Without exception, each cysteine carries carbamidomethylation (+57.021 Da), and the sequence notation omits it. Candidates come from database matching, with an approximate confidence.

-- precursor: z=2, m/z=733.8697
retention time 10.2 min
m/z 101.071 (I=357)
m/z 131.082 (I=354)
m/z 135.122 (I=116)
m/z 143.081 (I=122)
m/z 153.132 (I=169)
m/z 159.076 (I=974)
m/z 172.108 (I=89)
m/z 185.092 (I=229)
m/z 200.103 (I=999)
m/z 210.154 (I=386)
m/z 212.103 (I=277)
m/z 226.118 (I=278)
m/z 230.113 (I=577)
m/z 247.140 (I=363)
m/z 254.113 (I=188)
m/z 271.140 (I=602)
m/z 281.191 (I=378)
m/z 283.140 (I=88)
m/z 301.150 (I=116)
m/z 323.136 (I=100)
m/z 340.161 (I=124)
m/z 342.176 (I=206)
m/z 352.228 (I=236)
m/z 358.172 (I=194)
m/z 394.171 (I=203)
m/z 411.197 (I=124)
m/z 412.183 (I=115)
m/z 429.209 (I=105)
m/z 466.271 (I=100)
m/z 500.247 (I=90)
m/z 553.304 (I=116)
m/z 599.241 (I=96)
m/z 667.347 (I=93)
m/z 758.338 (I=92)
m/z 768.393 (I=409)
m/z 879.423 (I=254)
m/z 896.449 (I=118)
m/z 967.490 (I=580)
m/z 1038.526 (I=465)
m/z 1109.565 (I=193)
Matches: {"SAAQAAAQTNSNAAGK(+6)": 0.99}
PTMs: a heavy SILAC label on K16 | Molecular formula: C51[13C]6H97N21O24 | Mass error: +2.2 ppm | Matched intensity: 85% | Bond coverage: 14 of 15 | From protein: SERPINE1 mRNA-binding protein 1 (Serbp1, Q9CY58) | Location: 53-68 | Organism: Mus musculus | Precursor neutral mass: 1465.725 Da | Order taken from the database: S1-A2
Peak labels: y1 at 153.13 | y2 at 210.15 | y3 at 281.19 | y4 at 352.23 | y5 at 466.27 | y6 at 553.30 | y7 at 667.35 | y8 at 768.39 | y9 at 896.45 | y10 at 967.49 | y11 at 1038.53 | y12 at 1109.57 | b2 at 159.08 | b3 at 230.11 | b4 at 358.17 | b5 at 429.21 | b6 at 500.25 | y1-18 at 135.12 | y9-17 at 879.42 | b3-18 at 212.10 | b4-18 at 340.16 | b5-18 at 411.20 | b5-17 at 412.18 | a2 at 131.08 | AA internal at 143.08 | AQ-28 internal at 172.11 | AQ internal at 200.10 | AAQ internal at 271.14 | AQT-18 internal at 283.14 | AQT internal at 301.15 | AAQA internal at 342.18 | Q immonium at 101.07

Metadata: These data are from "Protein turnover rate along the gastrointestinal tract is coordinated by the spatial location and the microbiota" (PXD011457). Organism of origin: Mus musculus. Experimental condition: treatment: germ-free. The digestion used trypsin. The technique used to fragment the peptides was HCD.